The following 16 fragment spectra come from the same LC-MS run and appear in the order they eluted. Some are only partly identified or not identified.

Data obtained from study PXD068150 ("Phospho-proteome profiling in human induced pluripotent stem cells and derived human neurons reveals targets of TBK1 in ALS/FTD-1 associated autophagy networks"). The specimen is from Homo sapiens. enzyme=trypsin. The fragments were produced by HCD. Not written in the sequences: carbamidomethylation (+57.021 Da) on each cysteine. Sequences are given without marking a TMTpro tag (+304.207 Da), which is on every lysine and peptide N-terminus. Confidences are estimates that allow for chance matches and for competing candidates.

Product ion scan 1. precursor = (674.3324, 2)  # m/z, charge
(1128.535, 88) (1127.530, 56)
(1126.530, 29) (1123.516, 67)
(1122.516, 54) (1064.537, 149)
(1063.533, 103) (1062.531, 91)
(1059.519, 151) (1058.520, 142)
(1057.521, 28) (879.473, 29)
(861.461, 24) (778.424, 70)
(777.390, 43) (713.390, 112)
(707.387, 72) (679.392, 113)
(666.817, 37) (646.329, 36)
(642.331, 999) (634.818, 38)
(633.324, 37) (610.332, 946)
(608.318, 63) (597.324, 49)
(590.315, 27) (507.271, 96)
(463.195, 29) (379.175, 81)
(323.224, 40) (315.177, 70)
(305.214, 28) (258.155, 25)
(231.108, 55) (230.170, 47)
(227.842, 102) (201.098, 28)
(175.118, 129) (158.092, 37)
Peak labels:
175.118,y1
507.271,b2
608.318,b3
707.387,b4
778.424,b5
879.473,b6
158.092,y1-17
258.155,y2-64
777.390,y7-64
861.461,b6-18
679.392,a4
642.331,prec-64^2+
305.214,tag ion
Call: SDTVATM[+15.9949]M[+15.9949]R
Confidence: 0.90

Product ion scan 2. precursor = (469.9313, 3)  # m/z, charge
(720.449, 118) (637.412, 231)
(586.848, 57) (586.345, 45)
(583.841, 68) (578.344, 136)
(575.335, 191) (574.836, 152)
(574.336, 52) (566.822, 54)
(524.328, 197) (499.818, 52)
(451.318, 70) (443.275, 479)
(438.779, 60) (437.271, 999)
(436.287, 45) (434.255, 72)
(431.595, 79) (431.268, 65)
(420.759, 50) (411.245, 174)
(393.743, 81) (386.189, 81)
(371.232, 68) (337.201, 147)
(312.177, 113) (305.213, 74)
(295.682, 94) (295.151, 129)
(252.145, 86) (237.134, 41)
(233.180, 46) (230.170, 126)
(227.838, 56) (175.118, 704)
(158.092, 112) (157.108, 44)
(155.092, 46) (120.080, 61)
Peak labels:
175.118,y1
312.177,y2
411.245,y3
524.328,y4
637.412,y5
434.255,b1
295.682,b2^2+
386.189,b3^2+
157.108,y1-18
158.092,y1-17
295.151,y2-17
720.449,y6-98
438.779,y7-98^2+
337.201,b3-98^2+
393.743,b4-98^2+
499.818,b6-98^2+
437.271,prec-98^3+
237.134,internal-VH
305.213,tag ion
Call: ERT[+79.9663]LLVHR
Confidence: 0.99

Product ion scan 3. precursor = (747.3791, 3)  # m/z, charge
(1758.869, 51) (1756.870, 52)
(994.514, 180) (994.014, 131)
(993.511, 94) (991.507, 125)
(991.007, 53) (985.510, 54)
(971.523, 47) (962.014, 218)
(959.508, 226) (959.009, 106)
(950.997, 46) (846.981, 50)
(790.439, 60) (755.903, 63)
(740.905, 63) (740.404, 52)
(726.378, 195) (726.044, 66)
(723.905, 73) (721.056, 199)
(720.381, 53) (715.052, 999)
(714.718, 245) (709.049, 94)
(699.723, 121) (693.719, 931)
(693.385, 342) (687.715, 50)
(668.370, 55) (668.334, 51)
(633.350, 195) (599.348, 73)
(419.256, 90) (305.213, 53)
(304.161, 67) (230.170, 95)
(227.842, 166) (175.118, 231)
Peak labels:
175.118,y1
304.161,y2
419.256,b1
633.350,b3
720.381,b4
599.348,y5-64
668.370,y9-98^2+
740.404,b9-98^2+
714.718,prec-98^3+
726.044,prec-64^3+
305.213,tag ion
740.905,b9-98^2+ 13C
Call: NVDSSGNKS[+79.9663]VLM[+15.9949]ER
Confidence: 0.90
Next best: NVDSS[+79.9663]GNKSVLM[+15.9949]ER (confidence 0.10)
The fragments leave the site open.

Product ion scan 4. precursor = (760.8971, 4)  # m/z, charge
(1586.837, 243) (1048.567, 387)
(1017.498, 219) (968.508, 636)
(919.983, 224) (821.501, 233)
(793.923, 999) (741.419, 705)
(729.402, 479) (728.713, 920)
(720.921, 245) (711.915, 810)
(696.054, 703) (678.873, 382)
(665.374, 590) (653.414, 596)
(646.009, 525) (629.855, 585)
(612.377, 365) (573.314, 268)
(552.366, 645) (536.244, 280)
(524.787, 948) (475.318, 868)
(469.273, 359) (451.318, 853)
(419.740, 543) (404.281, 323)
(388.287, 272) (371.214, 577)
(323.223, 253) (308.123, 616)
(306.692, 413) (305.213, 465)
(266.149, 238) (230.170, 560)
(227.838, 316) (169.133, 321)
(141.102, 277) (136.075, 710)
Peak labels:
451.318,y1
552.366,y2
653.414,y3
821.501,y5
1048.567,b7
524.787,b7^2+
573.314,b8^2+
629.855,b9^2+
665.374,b10^2+
729.402,b11^2+
1586.837,b12
793.923,b12^2+
678.873,y12-98^2+
266.149,internal-PPA
305.213,tag ion
Call: RATASEQPLAQEPPASGGS[+79.9663]PATTK
Confidence: 0.65
Next best: RATASEQPLAQEPPAS[+79.9663]GGSPATTK (confidence 0.25)
The fragments leave the site open.

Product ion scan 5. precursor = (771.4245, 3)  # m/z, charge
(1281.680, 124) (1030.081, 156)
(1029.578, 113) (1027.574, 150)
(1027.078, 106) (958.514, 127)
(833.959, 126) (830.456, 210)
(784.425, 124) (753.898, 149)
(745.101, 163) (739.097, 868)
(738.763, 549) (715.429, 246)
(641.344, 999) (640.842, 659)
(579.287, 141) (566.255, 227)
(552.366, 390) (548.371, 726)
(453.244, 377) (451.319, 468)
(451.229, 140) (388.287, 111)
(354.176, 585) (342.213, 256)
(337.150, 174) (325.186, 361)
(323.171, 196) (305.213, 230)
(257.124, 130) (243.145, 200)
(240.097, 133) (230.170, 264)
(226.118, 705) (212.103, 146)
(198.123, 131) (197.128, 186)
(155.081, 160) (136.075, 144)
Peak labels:
451.319,y1
548.371,y2
784.425,b9-98^2+
833.959,b10-98^2+
738.763,prec-98^3+
305.213,tag ion
739.097,prec-98^3+ 13C
Call: SES[+79.9663]EKSTEVVPK
Confidence: 0.25
Next best: SESEKS[+79.9663]TEVVPK (confidence 0.25); S[+79.9663]ESEKSTEVVPK (confidence 0.20); SESEKST[+79.9663]EVVPK (confidence 0.20)
The fragments leave the site open.

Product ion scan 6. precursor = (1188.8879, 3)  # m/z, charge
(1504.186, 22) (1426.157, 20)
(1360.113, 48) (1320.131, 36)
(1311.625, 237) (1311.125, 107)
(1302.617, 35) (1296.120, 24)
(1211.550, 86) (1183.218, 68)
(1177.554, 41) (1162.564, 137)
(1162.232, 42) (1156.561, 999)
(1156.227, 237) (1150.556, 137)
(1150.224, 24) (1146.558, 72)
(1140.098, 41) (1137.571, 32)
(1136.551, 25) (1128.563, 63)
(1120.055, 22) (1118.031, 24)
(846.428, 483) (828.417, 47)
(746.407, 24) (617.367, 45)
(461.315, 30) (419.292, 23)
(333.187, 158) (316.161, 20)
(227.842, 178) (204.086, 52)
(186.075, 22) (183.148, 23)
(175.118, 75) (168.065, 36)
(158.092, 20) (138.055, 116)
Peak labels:
175.118,y1
333.187,y3
846.428,y8
1211.550,y11
1118.031,y21^2+
461.315,b1
1177.554,b19^2+
1360.113,b22^2+
158.092,y1-17
316.161,y3-17
828.417,y8-18
617.367,b3-98
746.407,b4-98
1128.563,b19-98^2+
1311.125,b22-98^2+
1156.227,prec-98^3+
1183.218,prec-17^3+
1311.625,b22-98^2+ 13C
Call: RSS[+79.9663]EASQAEGRPQNVSVADSYDPISTDASR
Confidence: 0.50
Next best: RS[+79.9663]SEASQAEGRPQNVSVADSYDPISTDASR (confidence 0.30); RSSEAS[+79.9663]QAEGRPQNVSVADSYDPISTDASR (confidence 0.05)
The fragments leave the site open.

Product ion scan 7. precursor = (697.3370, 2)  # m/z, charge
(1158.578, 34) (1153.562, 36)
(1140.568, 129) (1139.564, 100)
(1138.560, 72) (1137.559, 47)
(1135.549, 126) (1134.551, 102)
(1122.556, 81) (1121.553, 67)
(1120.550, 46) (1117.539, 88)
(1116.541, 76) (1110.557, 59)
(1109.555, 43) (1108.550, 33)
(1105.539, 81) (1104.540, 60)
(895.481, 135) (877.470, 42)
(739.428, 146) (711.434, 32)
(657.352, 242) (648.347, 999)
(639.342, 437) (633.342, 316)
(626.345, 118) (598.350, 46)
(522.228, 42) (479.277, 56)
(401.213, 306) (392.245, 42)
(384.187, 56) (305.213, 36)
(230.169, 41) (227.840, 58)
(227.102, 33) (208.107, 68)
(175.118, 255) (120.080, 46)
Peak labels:
175.118,y1
401.213,y3
392.245,b1
479.277,b2
626.345,b3
739.428,b4
384.187,y3-17
895.481,b6-98
598.350,a3
711.434,a4
648.347,prec-98^2+
227.102,internal-PE
120.080,F immonium
305.213,tag ion
Call: SSFLSS[+79.9663]PER
Confidence: 0.90
Next best: SSFLS[+79.9663]SPER (confidence 0.10)
The fragments leave the site open.

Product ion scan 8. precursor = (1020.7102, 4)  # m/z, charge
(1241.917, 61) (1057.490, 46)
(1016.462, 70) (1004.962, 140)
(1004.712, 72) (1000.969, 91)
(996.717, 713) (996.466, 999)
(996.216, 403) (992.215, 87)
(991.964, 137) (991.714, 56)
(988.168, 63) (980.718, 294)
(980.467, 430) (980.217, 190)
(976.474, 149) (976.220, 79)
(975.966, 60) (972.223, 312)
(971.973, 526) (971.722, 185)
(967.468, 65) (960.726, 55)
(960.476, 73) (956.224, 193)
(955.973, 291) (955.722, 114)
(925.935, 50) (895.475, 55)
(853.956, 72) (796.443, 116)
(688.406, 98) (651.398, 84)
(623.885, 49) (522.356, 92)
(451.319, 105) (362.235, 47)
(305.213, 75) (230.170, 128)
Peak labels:
451.319,y1
522.356,y2
651.398,y3
623.885,y5^2+
688.406,y6^2+
796.443,y8^2+
853.956,y9^2+
362.235,b1
895.475,y10-98^2+
1057.490,y12-18^2+
925.935,b15-98^2+
996.216,prec-98^4+
1004.712,prec-64^4+
1016.462,prec-17^4+
305.213,tag ion
996.466,prec-98^4+ 13C
996.717,prec-98^4+ 13C2
1004.962,prec-64^4+ 13C
Call: GLM[+15.9949]AGGRPEGQYS[+79.9663]EDEDT[+79.9663]DTDEYKEAK
Confidence: 0.80

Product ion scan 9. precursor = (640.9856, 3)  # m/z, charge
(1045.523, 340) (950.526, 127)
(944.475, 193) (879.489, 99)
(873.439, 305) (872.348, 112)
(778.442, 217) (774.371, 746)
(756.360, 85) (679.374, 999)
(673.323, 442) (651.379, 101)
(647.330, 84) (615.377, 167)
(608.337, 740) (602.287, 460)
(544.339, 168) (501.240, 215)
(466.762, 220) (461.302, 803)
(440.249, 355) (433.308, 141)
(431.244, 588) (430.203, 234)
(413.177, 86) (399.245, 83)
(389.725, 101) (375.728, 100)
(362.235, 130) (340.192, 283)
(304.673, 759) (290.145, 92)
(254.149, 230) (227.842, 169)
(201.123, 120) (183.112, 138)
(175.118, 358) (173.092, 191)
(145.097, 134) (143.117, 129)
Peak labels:
175.118,y1
290.145,y2
872.348,y8
362.235,b1
461.302,b2
608.337,b3
679.374,b4
778.442,b5
879.489,b6
950.526,b7
430.203,y4-98
501.240,y5-98
602.287,y6-98
673.323,y7-98
774.371,y8-98
873.439,y9-98
944.475,y10-98
1045.523,y11-98
544.339,b3-64
615.377,b4-64
433.308,a2
651.379,a4
145.097,internal-TA-28
173.092,internal-TA
183.112,internal-VT-18
201.123,internal-VT
Call: GVM[+15.9949]AVTAVTATAAS[+79.9663]DR
Confidence: 0.99

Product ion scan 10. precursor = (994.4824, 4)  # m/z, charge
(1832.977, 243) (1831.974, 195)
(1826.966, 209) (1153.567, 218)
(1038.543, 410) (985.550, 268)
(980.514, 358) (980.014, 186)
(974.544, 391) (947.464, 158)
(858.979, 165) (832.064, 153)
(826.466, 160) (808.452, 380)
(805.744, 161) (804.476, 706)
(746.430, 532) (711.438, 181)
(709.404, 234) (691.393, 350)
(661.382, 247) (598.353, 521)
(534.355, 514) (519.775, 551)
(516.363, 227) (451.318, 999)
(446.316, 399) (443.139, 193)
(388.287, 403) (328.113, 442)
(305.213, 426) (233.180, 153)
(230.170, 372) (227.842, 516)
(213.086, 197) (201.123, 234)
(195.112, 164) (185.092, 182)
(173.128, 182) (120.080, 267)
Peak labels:
451.318,y1
598.353,y2
711.438,y3
826.466,y4
1038.543,y6
519.775,y6^2+
1153.567,y7
661.382,b3
808.452,b4
746.430,b7^2+
534.355,y2-64
974.544,y6-64
328.113,internal-DPD
443.139,internal-DPDD
120.080,F immonium
305.213,tag ion
Call: LNEFHNKPINTDDES[+79.9663]S[+79.9663]LVDPDDIM[+15.9949]K
Confidence: 0.45
Next best: LNEFHNKPINT[+79.9663]DDES[+79.9663]SLVDPDDIM[+15.9949]K (confidence 0.25); LNEFHNKPINT[+79.9663]DDESS[+79.9663]LVDPDDIM[+15.9949]K (confidence 0.25)
The fragments leave the site open.

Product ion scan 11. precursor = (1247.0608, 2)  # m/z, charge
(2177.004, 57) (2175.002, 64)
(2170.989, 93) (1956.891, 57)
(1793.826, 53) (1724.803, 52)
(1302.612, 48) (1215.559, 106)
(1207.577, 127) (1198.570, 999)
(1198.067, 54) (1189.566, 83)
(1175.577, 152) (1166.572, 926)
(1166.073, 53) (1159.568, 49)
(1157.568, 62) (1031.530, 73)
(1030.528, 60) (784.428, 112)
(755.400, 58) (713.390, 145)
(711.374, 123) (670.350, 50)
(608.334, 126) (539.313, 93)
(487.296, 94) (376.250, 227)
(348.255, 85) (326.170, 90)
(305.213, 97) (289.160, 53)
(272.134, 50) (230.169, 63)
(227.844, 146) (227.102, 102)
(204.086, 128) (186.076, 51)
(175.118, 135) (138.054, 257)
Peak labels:
175.118,y1
289.160,y2
487.296,y4
713.390,y6
784.428,y7
376.250,b1
539.313,b2
272.134,y2-17
1030.528,y9-64
1159.568,y10-64
608.334,b3-98
755.400,b4-98
348.255,a1
1198.067,prec-98^2+
326.170,internal-PEV
305.213,tag ion
1031.530,y9-64 13C
Call: AYS[+79.9663]FCGTVEYM[+15.9949]APEVVNR
Confidence: 0.95

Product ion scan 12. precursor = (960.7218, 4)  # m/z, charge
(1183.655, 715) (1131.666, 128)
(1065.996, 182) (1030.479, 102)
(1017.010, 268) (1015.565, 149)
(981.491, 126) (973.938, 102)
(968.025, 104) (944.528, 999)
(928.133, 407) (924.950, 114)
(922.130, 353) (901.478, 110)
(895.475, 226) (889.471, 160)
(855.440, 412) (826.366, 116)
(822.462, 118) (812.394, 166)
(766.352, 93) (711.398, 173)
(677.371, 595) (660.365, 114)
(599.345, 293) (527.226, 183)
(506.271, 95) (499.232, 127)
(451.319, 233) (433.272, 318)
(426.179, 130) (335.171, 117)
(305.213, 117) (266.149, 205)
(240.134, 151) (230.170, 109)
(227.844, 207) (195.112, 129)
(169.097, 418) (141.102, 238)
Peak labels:
677.371,y7
944.528,y10
1015.565,y11
1183.655,y13
855.440,y18^2+
433.272,b2
973.938,b16^2+
1030.479,b17^2+
1065.996,b18^2+
506.271,y5-17
599.345,b4-98
812.394,b14-98^2+
924.950,b16-98^2+
981.491,b17-98^2+
1017.010,b18-98^2+
141.102,internal-AP-28
169.097,internal-AP
195.112,internal-PP
240.134,internal-PAA
266.149,internal-APP
426.179,internal-PPAC
527.226,internal-PPACT
305.213,tag ion
Call: GAPS[+79.9663]PGVLGPHAS[+79.9663]EPQLAPPACTPAAPAVPGPPGPR
Confidence: 0.90

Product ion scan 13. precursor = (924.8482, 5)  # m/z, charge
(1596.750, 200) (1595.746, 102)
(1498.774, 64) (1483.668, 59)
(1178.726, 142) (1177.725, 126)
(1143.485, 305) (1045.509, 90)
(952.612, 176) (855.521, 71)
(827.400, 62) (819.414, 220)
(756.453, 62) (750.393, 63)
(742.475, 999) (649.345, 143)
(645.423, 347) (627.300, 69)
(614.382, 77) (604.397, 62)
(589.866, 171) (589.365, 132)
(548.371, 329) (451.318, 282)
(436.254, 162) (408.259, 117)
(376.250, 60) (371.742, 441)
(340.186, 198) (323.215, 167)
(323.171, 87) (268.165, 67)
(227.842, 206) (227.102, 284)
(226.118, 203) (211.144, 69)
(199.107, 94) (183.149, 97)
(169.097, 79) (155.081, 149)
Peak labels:
451.318,y1
614.382,y2
756.453,b5
855.521,b6
436.254,y5-98^2+
Call: GPSPLVTM[+15.9949]TPAVPAVTPVDEESSDGEPDQEAVQSS[+79.9663]TYK
Confidence: 0.20
Next best: GPSPLVTM[+15.9949]TPAVPAVTPVDEESSDGEPDQEAVQS[+79.9663]STYK (confidence 0.15); GPSPLVTM[+15.9949]TPAVPAVTPVDEESSDGEPDQEAVQSST[+79.9663]YK (confidence 0.10); GPSPLVTM[+15.9949]T[+79.9663]PAVPAVTPVDEESSDGEPDQEAVQSSTYK (confidence 0.05)
The fragments leave the site open.

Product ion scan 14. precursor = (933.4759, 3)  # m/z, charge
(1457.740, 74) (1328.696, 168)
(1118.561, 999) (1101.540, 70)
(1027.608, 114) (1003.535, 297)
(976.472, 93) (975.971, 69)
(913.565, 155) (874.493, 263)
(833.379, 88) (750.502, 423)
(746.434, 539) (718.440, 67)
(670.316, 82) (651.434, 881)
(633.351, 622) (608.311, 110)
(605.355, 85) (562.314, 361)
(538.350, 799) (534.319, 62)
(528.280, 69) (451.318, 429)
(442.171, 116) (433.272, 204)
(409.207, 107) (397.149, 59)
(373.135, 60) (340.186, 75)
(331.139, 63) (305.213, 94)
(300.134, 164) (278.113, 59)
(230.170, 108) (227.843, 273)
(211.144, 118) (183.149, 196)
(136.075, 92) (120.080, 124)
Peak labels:
451.318,y1
538.350,y2
651.434,y3
750.502,y4
913.565,y5
1027.608,y6
433.272,b1
562.314,b2
633.351,b3
746.434,b4
874.493,b5
1003.535,b6
1118.561,b7
1328.696,b9
1457.740,b10
1101.540,b7-17
534.319,a2
605.355,a3
718.440,a4
183.149,internal-PL-28
211.144,internal-PL
278.113,internal-NY
340.186,internal-PLE
373.135,internal-QED
120.080,F immonium
136.075,Y immonium
305.213,tag ion
Call: QEALQEDPLES[+79.9663]FNYVLSK
Confidence: 0.99

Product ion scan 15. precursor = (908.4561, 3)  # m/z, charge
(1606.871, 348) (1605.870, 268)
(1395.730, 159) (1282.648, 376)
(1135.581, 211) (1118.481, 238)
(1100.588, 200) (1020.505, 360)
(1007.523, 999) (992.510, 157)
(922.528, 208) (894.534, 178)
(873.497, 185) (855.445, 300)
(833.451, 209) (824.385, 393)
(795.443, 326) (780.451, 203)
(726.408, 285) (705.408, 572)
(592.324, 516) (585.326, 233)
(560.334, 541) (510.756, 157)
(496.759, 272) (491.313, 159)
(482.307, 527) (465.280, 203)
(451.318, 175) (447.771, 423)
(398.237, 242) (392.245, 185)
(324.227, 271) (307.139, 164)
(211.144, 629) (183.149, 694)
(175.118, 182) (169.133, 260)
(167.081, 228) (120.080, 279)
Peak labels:
175.118,y1
482.307,y4
795.443,y7
1007.523,y9
1135.581,y10
1282.648,y11
1395.730,y12
1605.870,y14
392.245,b1
491.313,b2
1118.481,b7
465.280,y4-17
560.334,b3-98
824.385,b5-98
1020.505,b7-98
183.149,internal-PL-28
211.144,internal-PL
324.227,internal-PLL
120.080,F immonium
1606.871,y14 13C
Call: SVS[+79.9663]PS[+79.9663]PVPLLFQPDQNAPPIR
Confidence: 0.99

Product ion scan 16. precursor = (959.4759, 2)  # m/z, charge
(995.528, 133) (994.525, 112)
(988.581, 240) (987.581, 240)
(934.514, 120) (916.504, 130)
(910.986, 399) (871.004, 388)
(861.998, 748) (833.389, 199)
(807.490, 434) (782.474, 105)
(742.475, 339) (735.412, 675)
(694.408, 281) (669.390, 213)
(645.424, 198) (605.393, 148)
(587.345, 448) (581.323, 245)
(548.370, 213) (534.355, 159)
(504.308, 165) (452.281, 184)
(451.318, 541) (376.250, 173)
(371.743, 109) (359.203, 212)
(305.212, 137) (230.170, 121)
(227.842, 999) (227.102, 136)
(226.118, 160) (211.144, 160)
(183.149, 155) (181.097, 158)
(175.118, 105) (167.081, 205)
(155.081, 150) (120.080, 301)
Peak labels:
175.118,y1
359.203,y3
833.389,y7
452.281,b1
581.323,b2
694.408,b3
807.490,b4
735.412,y7-98
987.581,b6-98
120.080,F immonium
305.212,tag ion
988.581,b6-98 13C
Call: FELLPT[+79.9663]PPLS[+79.9663]PSR
Confidence: 0.98